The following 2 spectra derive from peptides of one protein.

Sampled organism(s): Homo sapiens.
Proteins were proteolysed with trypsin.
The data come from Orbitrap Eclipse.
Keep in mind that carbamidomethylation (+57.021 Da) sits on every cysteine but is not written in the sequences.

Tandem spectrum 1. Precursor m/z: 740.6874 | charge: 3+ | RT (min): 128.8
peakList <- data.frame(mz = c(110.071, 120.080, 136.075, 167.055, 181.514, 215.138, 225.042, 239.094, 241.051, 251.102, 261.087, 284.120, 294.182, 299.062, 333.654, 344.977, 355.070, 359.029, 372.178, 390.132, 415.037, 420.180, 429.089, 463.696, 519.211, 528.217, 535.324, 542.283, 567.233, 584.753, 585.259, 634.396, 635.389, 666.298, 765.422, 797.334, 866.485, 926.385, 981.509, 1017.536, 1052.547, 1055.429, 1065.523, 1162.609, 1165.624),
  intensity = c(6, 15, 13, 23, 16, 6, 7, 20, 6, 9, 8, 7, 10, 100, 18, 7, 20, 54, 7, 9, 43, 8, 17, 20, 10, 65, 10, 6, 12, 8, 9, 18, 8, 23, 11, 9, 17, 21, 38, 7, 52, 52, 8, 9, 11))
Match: HYHEVMEEIADTMVQIFK - high, 99%
Explained peaks:
- y2, 294.182
- y4, 535.324
- y5, 634.396
- y7, 866.485
- y8, 981.509
- y9, 1052.547
- y10, 1165.624
- b4, 567.233
- b4^2+, 284.120
- b5, 666.298
- b5^2+, 333.654
- b6, 797.334
- b7, 926.385
- b7^2+, 463.696
- b8, 1055.429
- b8^2+, 528.217
- b9^2+, 584.753
- b3-18, 420.180
- b8-18^2+, 519.211
- int. EEI, 372.178
- int. MEE, 390.132
- H immonium, 110.071
- F immonium, 120.080
- Y immonium, 136.075
- b9^2+ 13C, 585.259

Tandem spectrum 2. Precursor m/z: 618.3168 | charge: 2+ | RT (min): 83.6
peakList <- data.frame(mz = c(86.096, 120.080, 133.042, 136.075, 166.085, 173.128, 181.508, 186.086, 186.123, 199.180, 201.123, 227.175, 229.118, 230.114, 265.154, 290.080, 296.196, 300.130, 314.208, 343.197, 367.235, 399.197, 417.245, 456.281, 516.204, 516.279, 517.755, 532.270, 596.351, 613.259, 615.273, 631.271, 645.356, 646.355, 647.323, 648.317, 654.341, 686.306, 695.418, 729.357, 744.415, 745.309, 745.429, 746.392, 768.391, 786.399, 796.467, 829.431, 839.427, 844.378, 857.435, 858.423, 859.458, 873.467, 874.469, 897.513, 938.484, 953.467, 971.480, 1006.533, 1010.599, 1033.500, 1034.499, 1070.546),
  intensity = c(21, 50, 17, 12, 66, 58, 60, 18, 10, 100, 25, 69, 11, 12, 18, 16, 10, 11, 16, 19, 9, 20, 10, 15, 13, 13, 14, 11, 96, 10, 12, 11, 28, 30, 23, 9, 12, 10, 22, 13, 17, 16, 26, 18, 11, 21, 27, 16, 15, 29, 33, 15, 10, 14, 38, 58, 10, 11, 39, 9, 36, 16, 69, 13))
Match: IISAASEGGANVF - high, 99%
Explained peaks:
- y1, 166.085
- y2, 265.154
- b2, 227.175
- b3, 314.208
- b5, 456.281
- b9, 786.399
- b10, 857.435
- b11, 971.480
- b12, 1070.546
- b3-18, 296.196
- b4-18, 367.235
- b7-18, 654.341
- b9-18, 768.391
- b10-18, 839.427
- b11-18, 953.467
- a2, 199.180
- int. GGA, 186.086
- int. SAA, 230.114
- int. GGAN, 300.130
- int. ISAA, 343.197
- L/I immonium, 86.096
- F immonium, 120.080

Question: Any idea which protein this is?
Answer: Aspartate--tRNA ligase, cytoplasmic (DARS1, P14868).

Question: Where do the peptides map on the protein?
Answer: IISAASEGGANVF (223-235), HYHEVMEEIADTMVQIFK (298-315).

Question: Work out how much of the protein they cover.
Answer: In residues: 31 of 501, or 6%.